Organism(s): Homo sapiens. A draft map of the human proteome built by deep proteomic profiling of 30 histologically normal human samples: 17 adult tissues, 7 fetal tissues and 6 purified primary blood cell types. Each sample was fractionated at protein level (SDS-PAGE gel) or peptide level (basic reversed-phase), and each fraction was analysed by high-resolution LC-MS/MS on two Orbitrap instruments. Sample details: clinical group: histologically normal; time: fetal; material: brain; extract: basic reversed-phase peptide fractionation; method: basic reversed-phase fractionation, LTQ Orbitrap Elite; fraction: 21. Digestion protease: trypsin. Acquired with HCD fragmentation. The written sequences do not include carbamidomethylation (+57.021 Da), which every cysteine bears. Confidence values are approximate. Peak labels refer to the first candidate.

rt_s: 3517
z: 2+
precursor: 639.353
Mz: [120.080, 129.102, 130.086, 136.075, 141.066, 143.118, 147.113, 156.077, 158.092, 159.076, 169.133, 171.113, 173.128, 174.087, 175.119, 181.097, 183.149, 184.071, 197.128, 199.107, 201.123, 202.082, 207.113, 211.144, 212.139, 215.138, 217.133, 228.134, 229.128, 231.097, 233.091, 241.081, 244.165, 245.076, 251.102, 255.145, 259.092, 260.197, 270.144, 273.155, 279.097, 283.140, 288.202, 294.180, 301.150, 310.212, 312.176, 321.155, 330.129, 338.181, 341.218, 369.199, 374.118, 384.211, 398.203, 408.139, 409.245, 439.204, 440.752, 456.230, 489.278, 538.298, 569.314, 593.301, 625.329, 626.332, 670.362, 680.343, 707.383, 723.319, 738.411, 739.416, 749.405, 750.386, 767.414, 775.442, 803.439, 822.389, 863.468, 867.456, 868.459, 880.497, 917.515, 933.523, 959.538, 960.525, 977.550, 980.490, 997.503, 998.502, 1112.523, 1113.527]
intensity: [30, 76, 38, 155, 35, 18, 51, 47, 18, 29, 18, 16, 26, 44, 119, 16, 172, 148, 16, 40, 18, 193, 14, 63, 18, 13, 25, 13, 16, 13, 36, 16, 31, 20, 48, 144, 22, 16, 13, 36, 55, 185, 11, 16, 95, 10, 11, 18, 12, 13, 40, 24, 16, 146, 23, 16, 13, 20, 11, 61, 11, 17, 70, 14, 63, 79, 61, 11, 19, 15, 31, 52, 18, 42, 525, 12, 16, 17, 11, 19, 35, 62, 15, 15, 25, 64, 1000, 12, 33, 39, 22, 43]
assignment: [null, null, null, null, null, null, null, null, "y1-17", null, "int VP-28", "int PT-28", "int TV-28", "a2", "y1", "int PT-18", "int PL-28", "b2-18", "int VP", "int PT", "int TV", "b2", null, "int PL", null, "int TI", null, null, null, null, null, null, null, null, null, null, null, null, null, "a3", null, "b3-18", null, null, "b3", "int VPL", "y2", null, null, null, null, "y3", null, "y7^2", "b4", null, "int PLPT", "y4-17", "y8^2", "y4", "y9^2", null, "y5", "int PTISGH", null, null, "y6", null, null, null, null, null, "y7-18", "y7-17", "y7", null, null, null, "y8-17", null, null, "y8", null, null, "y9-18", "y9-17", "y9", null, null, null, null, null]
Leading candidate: (carb)-GTVPLPTISGHR (prob. 99%)
Modifications: carbamylation on the N-terminus
Elemental formula: C55H92N18O17
Measured neutral mass: 1276.691 Da
Likely co-fragmented peptide: YDEEISSLYR/2 at m/z 637.80, with b2 279.097, y2 338.181, b3 408.139, y4 538.298, y5 625.329, y6 738.411, y7 867.456